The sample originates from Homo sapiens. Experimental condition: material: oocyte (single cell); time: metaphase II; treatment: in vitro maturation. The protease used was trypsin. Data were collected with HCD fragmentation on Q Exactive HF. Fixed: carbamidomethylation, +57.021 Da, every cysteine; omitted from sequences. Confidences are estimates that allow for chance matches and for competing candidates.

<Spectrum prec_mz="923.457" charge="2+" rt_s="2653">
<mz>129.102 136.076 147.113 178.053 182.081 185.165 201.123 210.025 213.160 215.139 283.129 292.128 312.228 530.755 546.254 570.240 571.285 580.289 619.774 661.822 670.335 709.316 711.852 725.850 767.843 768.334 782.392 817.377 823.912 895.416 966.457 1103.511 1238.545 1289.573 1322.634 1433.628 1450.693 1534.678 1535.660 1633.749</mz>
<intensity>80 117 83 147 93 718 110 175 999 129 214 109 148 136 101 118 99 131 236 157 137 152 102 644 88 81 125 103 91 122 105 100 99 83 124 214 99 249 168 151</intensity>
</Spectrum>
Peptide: unknown